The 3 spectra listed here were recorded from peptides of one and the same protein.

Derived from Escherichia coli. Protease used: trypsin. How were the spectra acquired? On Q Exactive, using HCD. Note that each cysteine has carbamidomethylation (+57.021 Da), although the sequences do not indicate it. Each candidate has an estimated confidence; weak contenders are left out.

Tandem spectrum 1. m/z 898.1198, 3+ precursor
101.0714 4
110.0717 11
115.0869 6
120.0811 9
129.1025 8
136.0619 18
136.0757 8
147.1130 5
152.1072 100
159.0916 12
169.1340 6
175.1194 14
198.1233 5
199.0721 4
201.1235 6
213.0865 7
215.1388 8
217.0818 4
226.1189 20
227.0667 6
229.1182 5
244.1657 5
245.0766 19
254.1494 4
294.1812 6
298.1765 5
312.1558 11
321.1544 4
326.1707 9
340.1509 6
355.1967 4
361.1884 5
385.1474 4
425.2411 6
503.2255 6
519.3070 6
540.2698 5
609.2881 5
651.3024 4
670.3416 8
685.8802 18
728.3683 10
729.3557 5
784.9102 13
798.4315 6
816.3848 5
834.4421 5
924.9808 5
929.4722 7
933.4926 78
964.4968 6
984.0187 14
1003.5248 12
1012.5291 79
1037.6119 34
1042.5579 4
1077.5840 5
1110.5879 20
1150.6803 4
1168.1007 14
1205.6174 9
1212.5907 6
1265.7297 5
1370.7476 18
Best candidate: EDLDK(+68.03)GTPTVISRPESEFTAIYR (99%)
Fragment annotation:
mz,ion
120.0811,immonium F
136.0757,immonium Y
175.1194,y1
201.1235,int TV
217.0818,a2
227.0667,b2-H2O
229.1182,int DL
245.0766,b2
254.1494,int K(+68.03)G
298.1765,int PTV
312.1558,int DK(+68.03)
321.1544,y2-NH3
340.1509,b3-H2O
355.1967,int K(+68.03)GT
425.2411,int LDK(+68.03)
540.2698,int DLDK(+68.03)
651.3024,b5-H2O
728.3683,y12²⁺
784.9102,y13²⁺
834.4421,y14²⁺
924.9808,y16-NH3²⁺
933.4926,y16²⁺
984.0187,y17²⁺
1003.5248,y18-H2O²⁺
1012.5291,y18²⁺
1110.5879,y19²⁺
1168.1007,y20²⁺
1212.5907,y10

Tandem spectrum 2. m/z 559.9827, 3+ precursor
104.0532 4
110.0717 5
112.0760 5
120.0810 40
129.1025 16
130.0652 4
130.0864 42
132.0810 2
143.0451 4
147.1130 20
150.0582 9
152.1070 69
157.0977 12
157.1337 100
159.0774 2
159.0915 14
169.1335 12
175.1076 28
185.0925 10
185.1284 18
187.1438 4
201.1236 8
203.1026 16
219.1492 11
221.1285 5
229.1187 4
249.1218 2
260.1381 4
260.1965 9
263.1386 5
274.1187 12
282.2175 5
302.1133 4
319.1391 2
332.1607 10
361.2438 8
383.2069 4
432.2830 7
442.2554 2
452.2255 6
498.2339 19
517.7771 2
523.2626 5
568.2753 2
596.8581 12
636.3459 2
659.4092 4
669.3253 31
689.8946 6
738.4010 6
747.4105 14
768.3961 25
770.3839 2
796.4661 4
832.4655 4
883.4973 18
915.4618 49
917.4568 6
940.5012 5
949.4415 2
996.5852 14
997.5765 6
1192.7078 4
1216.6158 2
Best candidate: AIDWK(+68.03)LSHNIATLK (99%)
Fragment annotation:
mz,ion
110.0717,immonium H
129.1025,y1-H2O
130.0864,y1-NH3
147.1130,y1
157.1337,a2
159.0915,immonium W
185.1284,b2
260.1965,y2
361.2438,y3
432.2830,y4
442.2554,y8²⁺
452.2255,int LSHN
498.2339,int DWK(+68.03)
596.8581,y10²⁺
659.4092,y6
689.8946,y11²⁺
738.4010,y12-H2O²⁺
747.4105,y12²⁺
796.4661,y7
883.4973,y8
996.5852,y9
1192.7078,y10

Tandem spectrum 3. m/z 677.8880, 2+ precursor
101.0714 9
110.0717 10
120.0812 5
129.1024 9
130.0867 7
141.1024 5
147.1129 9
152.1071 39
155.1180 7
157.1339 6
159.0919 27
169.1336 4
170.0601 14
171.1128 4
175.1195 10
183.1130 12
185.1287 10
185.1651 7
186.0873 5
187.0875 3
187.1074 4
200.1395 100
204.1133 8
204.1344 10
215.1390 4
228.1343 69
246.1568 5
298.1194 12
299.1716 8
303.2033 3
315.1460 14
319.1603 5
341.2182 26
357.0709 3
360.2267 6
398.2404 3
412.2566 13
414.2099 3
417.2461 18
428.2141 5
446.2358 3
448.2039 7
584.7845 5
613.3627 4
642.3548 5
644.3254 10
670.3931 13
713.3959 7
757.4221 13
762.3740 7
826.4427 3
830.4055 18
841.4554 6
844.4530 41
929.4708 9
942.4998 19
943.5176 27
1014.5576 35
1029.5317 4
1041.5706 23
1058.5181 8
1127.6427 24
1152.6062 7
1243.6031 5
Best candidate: NIIAVSSGK(+68.03)GGVGK (99%)
Fragment annotation:
mz,ion
129.1024,y1-H2O
130.0867,y1-NH3
147.1129,y1
157.1339,int IA-CO
171.1128,int AV
185.1287,int IA
187.1074,y2-NH3
200.1395,a2
204.1344,y2
228.1343,b2
303.2033,y3
341.2182,b3
360.2267,y4
412.2566,b4
417.2461,y5
428.2141,int SSGK(+68.03)
613.3627,y6
670.3931,y7
757.4221,y8
826.4427,y9-H2O
844.4530,y9
943.5176,y10
1014.5576,y11
1127.6427,y12

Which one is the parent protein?
Iron-sulfur cluster carrier protein (mrp, P0AF08).

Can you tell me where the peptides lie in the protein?
AIDWKLSHNIATLK (82-95), NIIAVSSGKGGVGK (108-121), EDLDKGTPTVISRPESEFTAIYR (321-343).

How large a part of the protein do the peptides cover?
Sequence coverage is 14% (51 of 369 residues).